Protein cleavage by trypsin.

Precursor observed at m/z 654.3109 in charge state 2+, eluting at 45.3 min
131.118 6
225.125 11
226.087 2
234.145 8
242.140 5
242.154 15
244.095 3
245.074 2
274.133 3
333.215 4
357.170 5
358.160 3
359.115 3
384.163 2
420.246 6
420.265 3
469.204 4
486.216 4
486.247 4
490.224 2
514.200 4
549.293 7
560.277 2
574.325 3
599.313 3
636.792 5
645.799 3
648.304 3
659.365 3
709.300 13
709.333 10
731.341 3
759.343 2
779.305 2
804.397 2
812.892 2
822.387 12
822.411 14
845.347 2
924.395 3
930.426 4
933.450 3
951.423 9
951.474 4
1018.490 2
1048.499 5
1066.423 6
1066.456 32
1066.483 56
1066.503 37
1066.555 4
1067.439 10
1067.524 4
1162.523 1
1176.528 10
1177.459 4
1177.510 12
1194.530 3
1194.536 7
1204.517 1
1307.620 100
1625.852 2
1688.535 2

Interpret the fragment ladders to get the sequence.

At charge 2+, a precursor m/z of 654.3109 gives a neutral mass of 1306.607 Da.

y series (read from the C-terminus; start 19.018, water plus a proton):
y2 234.145: +215.127 = a gap that fits K + S (order open)
y3 333.215: +99.070 = V
y4 420.246: +87.031 = S
y5 549.293: +129.047 = E
y6 709.333: +160.040 = C(+57.02)
y7 822.411: +113.078 = L/I
y9 1066.483: +244.072 = a gap that fits D + E, or M(+15.99) + P (order open)
y10 1194.530: +128.047 = Q
What is left from the last y ion to MH+: 113.08 = L/I

b ladder, starting at 1.007 for a proton, read from the N-terminus:
b2 242.154: +241.147 = a gap that fits L/I + Q (order open)
b3 357.170: +115.016 = D
b4 486.216: +129.046 = E
b5 599.313: +113.097 = L/I
b6 759.343: +160.030 = C(+57.02)

These singly charged ions give only part of the sequence: LQDELC[+57.0215]ESV[gap 215.127]. Any L could be I.

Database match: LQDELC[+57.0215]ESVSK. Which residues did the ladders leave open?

- SK: calculated 215.127, observed 215.127
Total: 1306.607 Da calculated, 1306.607 Da from the precursor.

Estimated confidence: very strong, 99%
Peak labels: b2-NH3 at 225.13 | y2 at 234.15 | b2 at 242.15 | y3 at 333.22 | b3 at 357.17 | internal-DEL at 358.16 | y4 at 420.25 | b4-NH3 at 469.20 | b4 at 486.22 | y5 at 549.29 | b5 at 599.31 | prec-NH3++ at 645.80 | y6 at 709.33 | a6 at 731.34 | b6 at 759.34 | y7-H2O at 804.40 | y7 at 822.41 | y8-H2O at 933.45 | y9 at 1066.48 | y10-H2O at 1176.53 | y10-NH3 at 1177.51 | y10 at 1194.53 | prec at 1307.62